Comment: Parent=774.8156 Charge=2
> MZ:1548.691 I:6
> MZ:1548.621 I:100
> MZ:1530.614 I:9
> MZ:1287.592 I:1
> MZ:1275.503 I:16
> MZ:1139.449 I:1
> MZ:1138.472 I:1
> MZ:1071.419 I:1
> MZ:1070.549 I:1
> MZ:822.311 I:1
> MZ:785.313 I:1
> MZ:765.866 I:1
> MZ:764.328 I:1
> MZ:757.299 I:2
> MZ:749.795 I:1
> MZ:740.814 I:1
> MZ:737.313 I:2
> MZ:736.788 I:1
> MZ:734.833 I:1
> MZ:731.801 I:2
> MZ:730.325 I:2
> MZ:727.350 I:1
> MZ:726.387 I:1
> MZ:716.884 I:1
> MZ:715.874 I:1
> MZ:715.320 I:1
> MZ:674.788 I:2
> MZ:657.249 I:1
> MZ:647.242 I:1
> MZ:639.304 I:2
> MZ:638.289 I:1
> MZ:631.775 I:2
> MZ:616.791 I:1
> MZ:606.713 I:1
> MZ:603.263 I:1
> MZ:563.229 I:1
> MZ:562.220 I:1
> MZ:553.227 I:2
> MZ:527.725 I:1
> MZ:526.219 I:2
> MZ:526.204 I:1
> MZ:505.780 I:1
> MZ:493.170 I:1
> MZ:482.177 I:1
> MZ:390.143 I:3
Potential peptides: {"SWHDMQTTTAY(+79.97)K": 0.90}
Molecular formula: C64H94N17O24PS
Calculated mass: 1547.6116 Da
Explained intensity: 67%
Protein's organism: Homo sapiens
Order taken from the database: S1-W2, H3-D4, T9-A10, Y11-K12
Peak annotations:
390.143: y(2)
562.220: y(4)
764.328: y(6)
1275.503: y(10)
526.204: b(4)
657.249: b(5)
785.313: b(6)
1071.419: b(9)-NH3
1548.621: p

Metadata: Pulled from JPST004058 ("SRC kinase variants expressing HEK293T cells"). Taxonomy: Homo sapiens. Conditions of this sample: strain: HEK293T; material: cell lysate; extract: TiO2 phosphopeptide enrichment. Digestion was done with trypsin.